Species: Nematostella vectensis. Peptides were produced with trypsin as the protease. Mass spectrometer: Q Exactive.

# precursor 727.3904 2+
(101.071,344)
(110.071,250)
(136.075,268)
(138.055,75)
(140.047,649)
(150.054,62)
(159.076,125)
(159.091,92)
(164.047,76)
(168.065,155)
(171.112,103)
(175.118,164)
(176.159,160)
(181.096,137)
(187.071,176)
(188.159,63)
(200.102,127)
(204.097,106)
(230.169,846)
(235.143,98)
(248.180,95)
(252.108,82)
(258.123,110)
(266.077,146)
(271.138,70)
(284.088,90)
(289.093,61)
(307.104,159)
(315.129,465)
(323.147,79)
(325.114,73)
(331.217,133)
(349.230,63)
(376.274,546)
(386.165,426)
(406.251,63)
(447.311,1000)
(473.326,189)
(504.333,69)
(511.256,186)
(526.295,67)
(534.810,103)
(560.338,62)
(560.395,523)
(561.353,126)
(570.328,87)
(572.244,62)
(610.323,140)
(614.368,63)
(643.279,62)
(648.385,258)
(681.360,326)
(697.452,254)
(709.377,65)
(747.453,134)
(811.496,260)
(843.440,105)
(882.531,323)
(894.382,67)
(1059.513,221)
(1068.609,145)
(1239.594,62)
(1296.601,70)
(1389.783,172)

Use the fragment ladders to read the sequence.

The neutral mass is 1452.766 Da for the 2+ precursor at m/z 727.3904.

y series, reading in from the C-terminus, initial value water plus a proton (19.018):
y1 376.274: +357.256 = K(+229.16)
y2 447.311: +71.037 = A
y3 560.395: +113.084 = L/I
y4 697.452: +137.057 = H
y5 811.496: +114.044 = N
y6 882.531: +71.035 = A
y7 1068.609: +186.078 = W
From the last y ion to the intact peptide (MH+): 385.16 = a gap of unknown composition

b ions, from the N-terminus, starting at a proton (1.007):
b(n) 187.071: +186.064 = perhaps W, or A + D, or E + G (order unknown)
b(n) 315.129: +128.058 = Q
b(n) 386.165: +71.036 = A
b(n) 572.244: +186.079 = W
b(n) 643.279: +71.035 = A
b(n) 894.382: +251.103 = perhaps H + N (order unknown)
From the end of the b ladder to the whole peptide (MH+, less water): 541.38 = a gap of unknown composition

Sequence with mass gaps: <gap 186.064>QAWANHLAK[TMT6plex]. Each L may be isoleucine.

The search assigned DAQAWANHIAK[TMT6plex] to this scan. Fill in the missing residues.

186.064: DA, 186.064 by calculation
The peptide's calculated mass is 1452.768 Da.

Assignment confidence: firm, 99%
Interpreted peaks: 447.311 is y(2), 230.169 is tag ion, 376.274 is y(1), 560.395 is y(3), 315.129 is b(3), 386.165 is b(4), 101.071 is Imm-Q, 882.531 is y(6), 811.496 is y(5), 697.452 is y(4), 110.071 is Imm-H, 187.071 is b(2), 1068.609 is y(7), 200.102 is internal-AQ, 159.076 is a(2), 258.123 is internal-AW, 534.810 is y(7)^2+, 159.091 is Imm-W, 570.328 is y(8)^2+, 252.108 is internal-NH, 323.147 is internal-ANH, 271.138 is internal-AQA, 526.295 is y(7)-NH3^2+, 894.382 is b(8), 406.251 is y(5)^2+, 572.244 is b(5), 643.279 is b(6)